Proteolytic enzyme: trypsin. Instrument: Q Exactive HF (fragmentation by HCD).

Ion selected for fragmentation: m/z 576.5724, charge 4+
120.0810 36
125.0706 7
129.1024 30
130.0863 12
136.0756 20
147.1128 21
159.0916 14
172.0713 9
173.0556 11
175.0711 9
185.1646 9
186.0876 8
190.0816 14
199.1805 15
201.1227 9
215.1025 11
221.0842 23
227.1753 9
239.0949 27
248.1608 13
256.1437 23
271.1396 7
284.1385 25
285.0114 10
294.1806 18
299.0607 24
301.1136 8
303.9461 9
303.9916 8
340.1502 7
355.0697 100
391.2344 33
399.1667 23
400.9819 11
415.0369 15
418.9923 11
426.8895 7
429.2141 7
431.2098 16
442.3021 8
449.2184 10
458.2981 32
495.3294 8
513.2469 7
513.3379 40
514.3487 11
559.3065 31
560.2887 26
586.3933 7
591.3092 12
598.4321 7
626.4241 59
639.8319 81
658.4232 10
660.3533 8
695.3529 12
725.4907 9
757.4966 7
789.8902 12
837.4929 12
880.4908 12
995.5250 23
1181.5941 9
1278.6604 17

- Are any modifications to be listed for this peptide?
  None.

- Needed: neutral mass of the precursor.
  Computed: 2302.260 Da. Method: (m/z − 1.00728) × 4.

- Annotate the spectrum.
  129.1024  y1-18
130.0863  y1-17
136.0756  immonium Y
147.1128  y1
159.0916  immonium W
248.1608  y2
301.1136  int DGQ
399.1667  int PWD
426.8895  y10(3+)
442.3021  b4
458.2981  y4
495.3294  b5-18
513.3379  b5
586.3933  y5
591.3092  y9(2+)
598.4321  a6
626.4241  b6
639.8319  y10(2+)
695.3529  y11-17(2+)
725.4907  b7
789.8902  y13(2+)
880.4908  y7
995.5250  y8
1181.5941  y9
1278.6604  y10

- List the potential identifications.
  KSILALVDGQPWDMYKPLTK [0.90]

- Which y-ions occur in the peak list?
  y1, y2, y4, y5, y7, y8, y9, y10 and y13.

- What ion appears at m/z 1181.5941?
  m/z 1181.5941, ion y9, the last 9 residues (WDMYKPLTK), charge 1+.

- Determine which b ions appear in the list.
  b4, b5, b6 and b7.